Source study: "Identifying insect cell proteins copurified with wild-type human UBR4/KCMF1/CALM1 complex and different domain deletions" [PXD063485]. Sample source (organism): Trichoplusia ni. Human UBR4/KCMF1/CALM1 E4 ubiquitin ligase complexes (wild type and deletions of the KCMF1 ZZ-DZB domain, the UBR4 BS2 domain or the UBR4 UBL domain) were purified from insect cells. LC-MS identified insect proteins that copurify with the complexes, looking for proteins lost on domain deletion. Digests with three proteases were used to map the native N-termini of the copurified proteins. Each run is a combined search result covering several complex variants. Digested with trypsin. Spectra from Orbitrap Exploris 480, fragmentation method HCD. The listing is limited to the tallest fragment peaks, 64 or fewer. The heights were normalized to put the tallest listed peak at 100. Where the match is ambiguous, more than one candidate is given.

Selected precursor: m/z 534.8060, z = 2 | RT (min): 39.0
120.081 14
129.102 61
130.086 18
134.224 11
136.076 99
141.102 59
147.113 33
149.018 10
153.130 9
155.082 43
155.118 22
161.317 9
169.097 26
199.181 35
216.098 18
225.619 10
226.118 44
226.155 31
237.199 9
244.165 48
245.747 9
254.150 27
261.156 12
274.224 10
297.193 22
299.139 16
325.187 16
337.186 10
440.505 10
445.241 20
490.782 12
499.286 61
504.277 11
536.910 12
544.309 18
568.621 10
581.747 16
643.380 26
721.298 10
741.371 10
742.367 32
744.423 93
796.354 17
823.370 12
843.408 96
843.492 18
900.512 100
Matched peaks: 129.102 -> y1-18, 130.086 -> y1-17, 141.102 -> a2, 147.113 -> y1, 155.082 -> internal PG, 169.097 -> b2, 226.118 -> b3, 226.155 -> y2-18, 244.165 -> y2, 254.150 -> internal PGV, 297.193 -> a4, 325.187 -> b4, 445.241 -> y4, 499.286 -> y10(2+), 544.309 -> y5, 643.380 -> y6, 744.423 -> y7, 843.492 -> y8, 900.512 -> y9
Possible sequences:
1. APGVTVVNSPK, probability 99%
PTMs: none
Molecular formula: C47H81N13O15
Protein match: Large ribosomal subunit protein uL6 (LOC113497792, A0A7E5VYY3)
Protein's organism: Trichoplusia ni
Observed mass: 1067.597 Da
Cleavage: one end was not made by the enzyme